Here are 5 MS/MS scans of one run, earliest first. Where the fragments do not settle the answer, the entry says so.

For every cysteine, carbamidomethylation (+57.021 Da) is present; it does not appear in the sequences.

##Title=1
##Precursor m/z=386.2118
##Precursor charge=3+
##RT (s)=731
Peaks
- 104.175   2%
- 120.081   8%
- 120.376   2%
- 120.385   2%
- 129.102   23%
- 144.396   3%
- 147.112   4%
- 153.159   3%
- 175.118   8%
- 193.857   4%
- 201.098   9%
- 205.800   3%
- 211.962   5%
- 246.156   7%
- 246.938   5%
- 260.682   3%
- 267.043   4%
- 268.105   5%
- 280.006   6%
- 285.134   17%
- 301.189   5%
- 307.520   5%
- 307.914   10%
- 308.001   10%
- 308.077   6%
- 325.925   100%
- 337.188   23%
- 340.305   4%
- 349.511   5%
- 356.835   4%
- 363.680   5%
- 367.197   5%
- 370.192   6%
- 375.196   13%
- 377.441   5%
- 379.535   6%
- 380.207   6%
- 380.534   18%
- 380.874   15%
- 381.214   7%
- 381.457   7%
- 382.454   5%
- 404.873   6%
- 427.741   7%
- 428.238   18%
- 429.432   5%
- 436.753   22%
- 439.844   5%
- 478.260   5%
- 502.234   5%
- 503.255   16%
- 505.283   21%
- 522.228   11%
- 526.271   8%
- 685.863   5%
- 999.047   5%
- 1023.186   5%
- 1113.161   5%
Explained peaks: 175.118 is y1; 246.156 is y2; 375.196 is y3; 503.255 is y4; 436.753 is y7++; 505.283 is y8++; 337.188 is y8+++; 285.134 is b2; 526.271 is b4; 427.741 is y7-H2O++; 428.238 is y7-NH3++; 380.207 is precursor-H2O+++; 380.534 is precursor-NH3+++; 120.081 is F immonium
Rank 1: FHQLKQEAR (near certain)
Elemental formula: C51H81N17O14
Monoisotopic mass: 1155.6149 Da
Bonds covered: 7 of 8
Neutral mass: 1155.614 Da

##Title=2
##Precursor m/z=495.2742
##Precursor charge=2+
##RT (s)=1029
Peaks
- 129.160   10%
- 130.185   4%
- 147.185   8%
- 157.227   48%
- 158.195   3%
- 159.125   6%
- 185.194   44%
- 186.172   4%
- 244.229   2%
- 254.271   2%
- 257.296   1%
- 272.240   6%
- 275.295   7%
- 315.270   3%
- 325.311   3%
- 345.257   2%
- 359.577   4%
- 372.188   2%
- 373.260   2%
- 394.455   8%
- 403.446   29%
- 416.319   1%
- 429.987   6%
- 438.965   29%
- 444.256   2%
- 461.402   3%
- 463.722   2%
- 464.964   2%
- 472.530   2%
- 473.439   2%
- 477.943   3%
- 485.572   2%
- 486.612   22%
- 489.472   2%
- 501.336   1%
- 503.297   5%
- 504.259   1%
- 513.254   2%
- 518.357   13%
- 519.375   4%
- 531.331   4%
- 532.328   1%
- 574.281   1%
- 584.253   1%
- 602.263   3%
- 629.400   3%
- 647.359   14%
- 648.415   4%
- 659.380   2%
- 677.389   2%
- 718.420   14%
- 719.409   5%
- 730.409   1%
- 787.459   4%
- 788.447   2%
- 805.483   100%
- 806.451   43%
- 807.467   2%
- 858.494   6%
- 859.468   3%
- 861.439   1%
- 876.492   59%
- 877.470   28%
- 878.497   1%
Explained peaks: 647.359 is y5; 444.256 is y3-NH3
Rank 1: IASAEGWKK (toss-up)
Neutral mass: 988.534 Da

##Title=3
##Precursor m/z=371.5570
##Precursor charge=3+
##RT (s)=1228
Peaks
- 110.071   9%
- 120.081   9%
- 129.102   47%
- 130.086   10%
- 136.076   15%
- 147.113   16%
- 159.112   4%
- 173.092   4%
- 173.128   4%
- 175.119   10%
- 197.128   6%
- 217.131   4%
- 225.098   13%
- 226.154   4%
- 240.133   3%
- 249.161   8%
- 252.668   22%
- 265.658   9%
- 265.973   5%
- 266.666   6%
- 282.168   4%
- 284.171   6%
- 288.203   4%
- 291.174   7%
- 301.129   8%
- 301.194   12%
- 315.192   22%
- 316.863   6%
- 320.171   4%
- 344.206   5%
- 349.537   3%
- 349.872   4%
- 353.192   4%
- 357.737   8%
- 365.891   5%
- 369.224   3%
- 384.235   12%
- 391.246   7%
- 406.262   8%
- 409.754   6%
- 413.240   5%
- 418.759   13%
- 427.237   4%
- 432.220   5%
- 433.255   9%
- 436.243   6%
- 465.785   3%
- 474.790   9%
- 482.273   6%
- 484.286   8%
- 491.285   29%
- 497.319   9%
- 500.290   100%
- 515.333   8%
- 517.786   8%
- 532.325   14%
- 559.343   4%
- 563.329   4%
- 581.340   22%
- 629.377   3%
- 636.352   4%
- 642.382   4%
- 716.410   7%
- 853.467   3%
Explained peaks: 147.113 is y1; 284.171 is y2; 484.286 is y4; 581.340 is y5; 291.174 is y5++; 418.759 is y7++; 500.290 is y8++; 433.255 is b3; 217.131 is b3++; 532.325 is b4; 266.666 is b4++; 629.377 is b5; 315.192 is b5++; 129.102 is y1-H2O; 130.086 is y1-NH3; 353.192 is y3-H2O; 563.329 is y5-H2O; 282.168 is y5-H2O++; 409.754 is y7-H2O++; 491.285 is y8-H2O++; 249.161 is a2; 197.128 is int. VP; 225.098 is int. SH; 320.171 is int. YR; 110.071 is H immonium; 136.076 is Y immonium
Rank 1: LYRVPISHK (near certain)
Elemental formula: C52H85N15O12
Monoisotopic mass: 1111.6502 Da
Bonds covered: 7 of 8
Neutral mass: 1111.649 Da

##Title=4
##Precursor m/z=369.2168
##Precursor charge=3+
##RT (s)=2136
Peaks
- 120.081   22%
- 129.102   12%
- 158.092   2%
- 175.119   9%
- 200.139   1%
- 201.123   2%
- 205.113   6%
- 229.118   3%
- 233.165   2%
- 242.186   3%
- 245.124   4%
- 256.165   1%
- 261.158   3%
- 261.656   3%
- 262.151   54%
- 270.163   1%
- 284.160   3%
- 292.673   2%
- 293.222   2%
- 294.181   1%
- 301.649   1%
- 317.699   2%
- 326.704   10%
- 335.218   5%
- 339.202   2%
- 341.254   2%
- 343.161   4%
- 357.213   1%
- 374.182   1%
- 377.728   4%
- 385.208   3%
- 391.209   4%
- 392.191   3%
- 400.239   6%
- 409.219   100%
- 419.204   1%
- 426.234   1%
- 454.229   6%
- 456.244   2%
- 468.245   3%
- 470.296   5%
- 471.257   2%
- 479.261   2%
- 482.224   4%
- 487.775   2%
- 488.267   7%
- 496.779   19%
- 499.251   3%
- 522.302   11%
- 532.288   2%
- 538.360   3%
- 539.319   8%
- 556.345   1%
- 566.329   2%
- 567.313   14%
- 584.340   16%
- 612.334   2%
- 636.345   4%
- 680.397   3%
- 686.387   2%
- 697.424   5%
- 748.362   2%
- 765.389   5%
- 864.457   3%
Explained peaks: 175.119 is y1; 262.151 is y2; 409.219 is y3; 205.113 is y3++; 522.302 is y4; 261.656 is y4++; 636.345 is y5; 765.389 is y6; 864.457 is y7; 496.779 is y8++; 242.186 is b2; 341.254 is b3; 470.296 is b4; 584.340 is b5; 292.673 is b5++; 697.424 is b6; 158.092 is y1-NH3; 245.124 is y2-NH3; 391.209 is y3-H2O; 392.191 is y3-NH3; 748.362 is y6-NH3; 487.775 is y8-H2O++; 488.267 is y8-NH3++; 566.329 is b5-H2O; 567.313 is b5-NH3; 284.160 is b5-NH3++; 680.397 is b6-NH3; 556.345 is a5; 201.123 is int. VE-CO; 229.118 is int. VE; 233.165 is int. LF-CO; 261.158 is int. LF; 339.202 is int. KVE-H2O; 343.161 is int. VEN; 357.213 is int. KVE; 456.244 is int. VENL; 471.257 is int. KVEN; 120.081 is F immonium
Rank 1: IKVENLFSR (near certain)
Elemental formula: C50H84N14O14
Monoisotopic mass: 1104.6291 Da
Bonds covered: 8 of 8
Neutral mass: 1104.629 Da

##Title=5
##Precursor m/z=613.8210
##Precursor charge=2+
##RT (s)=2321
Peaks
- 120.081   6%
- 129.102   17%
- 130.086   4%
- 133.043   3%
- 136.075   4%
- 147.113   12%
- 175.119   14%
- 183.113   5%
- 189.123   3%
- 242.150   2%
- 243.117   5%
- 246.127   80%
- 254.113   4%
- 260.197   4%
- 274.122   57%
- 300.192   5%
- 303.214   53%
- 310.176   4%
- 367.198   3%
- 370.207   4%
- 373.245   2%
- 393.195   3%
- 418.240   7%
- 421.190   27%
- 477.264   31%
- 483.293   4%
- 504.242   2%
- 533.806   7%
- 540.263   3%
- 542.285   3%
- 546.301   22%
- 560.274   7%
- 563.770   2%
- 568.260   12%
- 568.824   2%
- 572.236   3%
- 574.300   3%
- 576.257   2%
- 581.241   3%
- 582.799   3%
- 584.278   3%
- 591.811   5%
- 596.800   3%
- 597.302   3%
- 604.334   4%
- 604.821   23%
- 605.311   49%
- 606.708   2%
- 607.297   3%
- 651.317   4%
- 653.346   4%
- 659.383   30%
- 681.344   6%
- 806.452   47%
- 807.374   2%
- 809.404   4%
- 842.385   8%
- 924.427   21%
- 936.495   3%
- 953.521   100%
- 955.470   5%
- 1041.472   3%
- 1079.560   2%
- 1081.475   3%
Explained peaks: 175.119 is y1; 303.214 is y2; 418.240 is y3; 546.301 is y4; 659.383 is y5; 806.452 is y6; 953.521 is y7; 477.264 is y7++; 533.806 is y8++; 274.122 is b2; 421.190 is b3; 568.260 is b4; 681.344 is b5; 809.404 is b6; 924.427 is b7; 936.495 is y7-NH3; 133.043 is a1; 246.127 is a2; 393.195 is a3; 540.263 is a4; 653.346 is a5; 604.821 is precursor-H2O++; 605.311 is precursor-NH3++; 242.150 is int. LQ; 504.242 is int. FLQD; 120.081 is F immonium
Rank 1: CIFFLQDKR (near certain)
Elemental formula: C56H87N15O14S
Monoisotopic mass: 1225.6278 Da
Bonds covered: 8 of 8
Neutral mass: 1225.627 Da

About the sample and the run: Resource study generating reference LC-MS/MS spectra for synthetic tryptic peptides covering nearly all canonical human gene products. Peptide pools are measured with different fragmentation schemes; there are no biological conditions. Sample conditions: run type: standard. The peptide ions were fragmented by HCD. No biological sample was used; the peptides were synthesised.